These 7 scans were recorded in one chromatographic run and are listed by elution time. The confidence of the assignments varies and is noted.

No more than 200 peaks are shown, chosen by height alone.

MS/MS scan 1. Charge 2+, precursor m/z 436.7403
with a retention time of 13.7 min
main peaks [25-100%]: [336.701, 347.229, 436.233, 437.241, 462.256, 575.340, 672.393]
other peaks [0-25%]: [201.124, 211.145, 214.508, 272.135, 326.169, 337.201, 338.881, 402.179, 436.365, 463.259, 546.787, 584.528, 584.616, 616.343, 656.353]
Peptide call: EAPIDK(lac)K [50%]; or EAPIDKK(lac) [25%]
Too few site-determining ions to place the modification firmly.
Assigned peaks for the leading candidate:
211.145 int PI
326.169 int PID
336.701 y5 2+
337.201 y5 2+ 13C
347.229 y2
462.256 y3
463.259 y3 13C
575.340 y4
672.393 y5

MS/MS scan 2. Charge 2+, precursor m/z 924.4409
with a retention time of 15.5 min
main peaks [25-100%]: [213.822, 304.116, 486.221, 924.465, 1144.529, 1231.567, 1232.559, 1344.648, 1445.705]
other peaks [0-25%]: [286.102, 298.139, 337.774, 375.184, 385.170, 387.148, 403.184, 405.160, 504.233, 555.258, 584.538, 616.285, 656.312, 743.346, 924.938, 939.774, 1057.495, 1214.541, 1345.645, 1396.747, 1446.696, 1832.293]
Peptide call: TSDVTISSNK(lac)STNHER [90%]
Formula: C73H122N24O32; Calculated monoisotopic mass: 1846.8657 Da; Mass error: +0.8 ppm; Bonds covered: 9 of 15; Residues whose order the peaks leave open: T1-D3, N9-K10, N13-R16
Assigned peaks:
286.102 b3-H2O
304.116 b3
385.170 b4-H2O
403.184 b4
486.221 b5-H2O
504.233 b5
555.258 y4
616.285 y10 2+
656.312 y5
743.346 y6
1057.495 y8
1144.529 y9
1214.541 y10-NH3
1231.567 y10
1232.559 y10 13C
1344.648 y11
1345.645 y11 13C
1445.705 y12

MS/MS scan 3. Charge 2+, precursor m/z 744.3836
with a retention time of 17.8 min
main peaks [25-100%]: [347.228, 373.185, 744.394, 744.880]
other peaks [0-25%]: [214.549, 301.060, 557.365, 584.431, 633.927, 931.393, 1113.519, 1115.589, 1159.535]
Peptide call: RTDPEC(cam)TAPIK(lac)K [35%]
Assigned peaks:
347.228 y2
373.185 b3
557.365 y4
931.393 b8
1115.589 y9

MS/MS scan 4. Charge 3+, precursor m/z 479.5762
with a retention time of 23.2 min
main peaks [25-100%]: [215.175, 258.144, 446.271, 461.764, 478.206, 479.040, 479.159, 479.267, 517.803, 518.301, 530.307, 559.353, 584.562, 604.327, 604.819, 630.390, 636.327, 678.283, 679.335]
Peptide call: HDPQAEEALAK(lac)R [40%]
Assigned peaks:
446.271 y3
559.353 y4
630.390 y5
678.283 b6

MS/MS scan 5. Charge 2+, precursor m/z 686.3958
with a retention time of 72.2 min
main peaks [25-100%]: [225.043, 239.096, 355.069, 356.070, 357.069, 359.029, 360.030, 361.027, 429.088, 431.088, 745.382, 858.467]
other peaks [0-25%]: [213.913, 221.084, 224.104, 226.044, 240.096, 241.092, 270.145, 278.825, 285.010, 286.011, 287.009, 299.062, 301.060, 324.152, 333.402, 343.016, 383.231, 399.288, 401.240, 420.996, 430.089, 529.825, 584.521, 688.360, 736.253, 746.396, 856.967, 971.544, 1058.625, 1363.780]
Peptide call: LSSLIIGPSK(lac)ER [40%]
Assigned peaks:
270.145 b3-H2O
383.231 b4-H2O
401.240 b4
688.360 y5
745.382 y6
858.467 y7
971.544 y8

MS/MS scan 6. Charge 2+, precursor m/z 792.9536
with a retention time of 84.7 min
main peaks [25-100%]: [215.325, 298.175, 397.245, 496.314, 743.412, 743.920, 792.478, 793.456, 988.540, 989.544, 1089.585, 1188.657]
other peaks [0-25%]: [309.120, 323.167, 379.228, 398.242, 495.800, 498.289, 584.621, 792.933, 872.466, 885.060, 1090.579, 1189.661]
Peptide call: VPK(lac)VTPSSAISSIAR [40%]
Assigned peaks:
298.175 int PK(lac)
379.228 b3-H2O
397.245 b3
496.314 b4
498.289 int PK(lac)VT
743.412 y14 2+
743.920 y14 2+ 13C
988.540 y10
989.544 y10 13C
1089.585 y11
1090.579 y11 13C
1188.657 y12
1189.661 y12 13C

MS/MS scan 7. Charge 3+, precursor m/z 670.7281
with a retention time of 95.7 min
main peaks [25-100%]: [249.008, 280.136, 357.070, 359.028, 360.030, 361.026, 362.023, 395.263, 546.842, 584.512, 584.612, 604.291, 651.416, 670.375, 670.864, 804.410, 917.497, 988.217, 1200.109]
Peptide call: GAKPVVVLQK(lac)LSLDDVQK picked at isotope +1 [40%]
Assigned peaks:
395.263 int PVVV
546.842 b10 2+
604.291 y5
651.416 b7
804.410 y7
917.497 y8

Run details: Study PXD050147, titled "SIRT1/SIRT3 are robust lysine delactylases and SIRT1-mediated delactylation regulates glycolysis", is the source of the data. The specimen is from Homo sapiens. Sample details: strain: HepG2; material: cells; health: hepatoblastoma; genotype: SIRT1 knockout; extract: lysine lactylation peptide enrichment (pan anti-Kla). Digestion of the proteins employed trypsin. Spectra were acquired by HCD fragmentation; the instrument was Q Exactive HF.